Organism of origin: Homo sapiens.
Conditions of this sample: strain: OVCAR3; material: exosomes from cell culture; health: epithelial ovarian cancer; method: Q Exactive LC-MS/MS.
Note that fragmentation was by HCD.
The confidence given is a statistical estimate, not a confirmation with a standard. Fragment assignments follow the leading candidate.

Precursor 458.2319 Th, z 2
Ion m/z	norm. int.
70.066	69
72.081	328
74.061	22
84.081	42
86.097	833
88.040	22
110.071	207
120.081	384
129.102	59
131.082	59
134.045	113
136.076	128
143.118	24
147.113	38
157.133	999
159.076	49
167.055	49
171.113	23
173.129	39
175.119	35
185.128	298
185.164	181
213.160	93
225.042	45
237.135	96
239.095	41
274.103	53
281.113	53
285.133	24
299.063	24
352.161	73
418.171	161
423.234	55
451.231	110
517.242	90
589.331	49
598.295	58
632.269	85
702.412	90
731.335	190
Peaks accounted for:
157.133,a2
86.097,Imm-L/I
120.081,Imm-F
72.081,Imm-V
185.128,b2
110.071,Imm-H
731.335,y6
185.164,internal-IV-CO
418.171,y3
134.045,y1
451.231,internal-VDVH
237.135,internal-VH
213.160,internal-IV
517.242,y4
632.269,y5
352.161,internal-DVH
281.113,y2
285.133,internal-HF
88.040,Imm-D
Proposed sequence: AIVDVHFD (prob. 0.99)
Mods: none
Molecular formula: C42H62N10O13
Theoretical neutral mass: 914.4498 Da
Error: -0.6 ppm
Cleavages seen: 6 of 7
Protein match: Agrin (AGRN, O00468)
Order not fixed by the main ion series: A1-I2